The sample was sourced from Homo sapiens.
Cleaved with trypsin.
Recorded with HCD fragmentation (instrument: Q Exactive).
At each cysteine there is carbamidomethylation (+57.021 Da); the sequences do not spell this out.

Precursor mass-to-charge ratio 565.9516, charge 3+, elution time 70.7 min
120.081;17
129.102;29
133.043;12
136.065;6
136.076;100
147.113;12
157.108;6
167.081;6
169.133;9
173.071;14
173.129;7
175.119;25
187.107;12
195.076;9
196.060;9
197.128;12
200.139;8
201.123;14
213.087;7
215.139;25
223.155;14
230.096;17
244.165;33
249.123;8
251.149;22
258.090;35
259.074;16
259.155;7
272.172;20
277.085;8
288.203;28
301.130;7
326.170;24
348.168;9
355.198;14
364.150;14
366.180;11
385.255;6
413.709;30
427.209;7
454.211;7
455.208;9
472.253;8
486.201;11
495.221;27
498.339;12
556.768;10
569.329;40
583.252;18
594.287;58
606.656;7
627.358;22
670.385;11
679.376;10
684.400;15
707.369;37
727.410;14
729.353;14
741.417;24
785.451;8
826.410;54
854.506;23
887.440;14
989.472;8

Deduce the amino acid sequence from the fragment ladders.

The precursor at m/z 565.9516, charge 3+, has a neutral mass of 1694.833 Da.

Start at 19.018 (water plus a proton) and follow the y series from the C-terminus:
y1 147.113: +128.095 = K
y2 244.165: +97.052 = P
y(n) 569.329: +325.164 = residues not identified by this step
y(n) 729.353: +160.024 = C(+57.02)
y(n) 826.410: +97.057 = P
y(n) 989.472: +163.062 = Y
Taking the last y ion from MH+ leaves 706.37 = residues not identified by this step

b series, N-terminal end first, starting from the mass of a proton (1.007):
b2 251.149: +250.142 = maybe H + L/I; order not shown
b3 366.180: +115.031 = D
b4 495.221: +129.041 = E
b5 594.287: +99.066 = V
b6 707.369: +113.082 = L/I

Reading, N- to C-terminus: {250.142}DEVLYPC{325.164}PK (unresolved stretches are given as masses). Read L as L or I.

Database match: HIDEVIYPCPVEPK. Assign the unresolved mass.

250.142: HI, 250.143 by calculation
325.164: PVE, 325.164 by calculation
The whole peptide comes to 1694.834 Da, against 1694.833 measured.

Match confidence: 0.99
Peak labels:
129.102,y1-H2O
133.043,C(cam) immonium
136.076,Y immonium
147.113,y1
169.133,int PV-CO
187.107,y3++
197.128,int PV
223.155,a2
230.096,int PC-CO
244.165,y2
251.149,b2
258.090,int PC
326.170,int PVE
348.168,b3-H2O
355.198,y3-H2O
366.180,b3
413.709,y7++
454.211,int PCPV
486.201,int CPVE
495.221,b4
569.329,y5
583.252,int PCPVE
594.287,b5
679.376,a6
707.369,b6
729.353,y6
826.410,y7
989.472,y8